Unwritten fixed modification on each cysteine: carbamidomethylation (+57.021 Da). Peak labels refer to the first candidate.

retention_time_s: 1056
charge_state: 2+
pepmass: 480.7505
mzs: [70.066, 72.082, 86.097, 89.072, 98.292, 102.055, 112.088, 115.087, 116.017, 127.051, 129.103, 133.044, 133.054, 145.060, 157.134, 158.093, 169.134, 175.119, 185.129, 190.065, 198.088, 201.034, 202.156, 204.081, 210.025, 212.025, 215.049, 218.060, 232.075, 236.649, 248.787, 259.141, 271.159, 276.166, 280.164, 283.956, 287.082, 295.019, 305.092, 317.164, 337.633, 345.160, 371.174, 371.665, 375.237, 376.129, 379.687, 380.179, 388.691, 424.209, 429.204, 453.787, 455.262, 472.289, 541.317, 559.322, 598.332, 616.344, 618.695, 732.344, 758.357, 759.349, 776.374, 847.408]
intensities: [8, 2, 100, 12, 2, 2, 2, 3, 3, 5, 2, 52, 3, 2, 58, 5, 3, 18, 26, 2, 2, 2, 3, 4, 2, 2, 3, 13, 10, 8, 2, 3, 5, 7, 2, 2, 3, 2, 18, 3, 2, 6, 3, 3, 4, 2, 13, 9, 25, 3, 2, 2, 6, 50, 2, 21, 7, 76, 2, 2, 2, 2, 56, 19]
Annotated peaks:
175.119,y1
276.166,y2
375.237,y3
472.289,y4
236.649,y4 2+
559.322,y5
280.164,y5 2+
616.344,y6
776.374,y7
388.691,y7 2+
847.408,y8
424.209,y8 2+
185.129,b2
345.160,b3
158.093,y1-NH3
259.141,y2-NH3
455.262,y4-NH3
271.159,y5-H2O 2+
598.332,y6-H2O
758.357,y7-H2O
759.349,y7-NH3
379.687,y7-H2O 2+
380.179,y7-NH3 2+
157.134,a2
317.164,a3
127.051,GS-H2O internal
145.060,GS internal
190.065,CG-CO internal
204.081,AC-CO internal
218.060,CG internal
232.075,AC internal
287.082,CGS-H2O internal
305.092,CGS internal
376.129,ACGS internal
70.066,Imm-P
72.082,Imm-V
86.097,Imm-L/I
112.088,Imm-R-NH3
133.044,Imm-C(cam)
Likeliest peptide: LACGSPVTR
Confidence: 0.99
PTMs: only the fixed ones; Backbone bonds with an ion: 8 of 8; Species: Gibberella zeae

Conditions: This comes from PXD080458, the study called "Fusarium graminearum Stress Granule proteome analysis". Species of origin: Fusarium graminearum. Experimental condition: extract: stress granule-enriched fraction. Proteolysis was carried out with trypsin. Which instrument? Q Exactive.